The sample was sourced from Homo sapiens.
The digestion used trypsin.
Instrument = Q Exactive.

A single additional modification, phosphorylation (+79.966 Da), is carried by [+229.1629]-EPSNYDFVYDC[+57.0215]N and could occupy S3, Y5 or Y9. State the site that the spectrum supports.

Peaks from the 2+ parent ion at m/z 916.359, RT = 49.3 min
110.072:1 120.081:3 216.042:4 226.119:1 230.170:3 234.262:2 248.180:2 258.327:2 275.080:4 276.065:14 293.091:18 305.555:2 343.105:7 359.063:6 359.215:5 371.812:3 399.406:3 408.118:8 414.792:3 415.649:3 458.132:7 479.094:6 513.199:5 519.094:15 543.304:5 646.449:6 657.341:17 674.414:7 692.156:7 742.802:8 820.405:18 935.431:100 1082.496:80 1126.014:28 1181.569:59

Take b6 at 935.431, b7 at 1082.496 and b8 at 1181.569: this evidence fits Y9 and not Y5. Y9 accounts for b6 at 935.431, b7 at 1082.496 and b8 at 1181.569, which S3 cannot do. The modification sits at Y9, so the peptide is [+229.1629]-EPSNYDFVY[+79.9663]DC[+57.0215]N.

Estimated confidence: 99%
Interpreted peaks: 293.091 = y2, 408.118 = y3, 359.215 = b1, 543.304 = b3, 657.341 = b4, 820.405 = b5, 935.431 = b6, 1082.496 = b7, 1181.569 = b8, 275.080 = y2-H2O, 276.065 = y2-NH3, 343.105 = int VY[+79.9663], 359.063 = int Y[+79.9663]D, 458.132 = int VY[+79.9663]D, 519.094 = int Y[+79.9663]DC[+57.0215], 120.081 = immonium F, 216.042 = immonium Y(ph), 230.170 = cleaved tag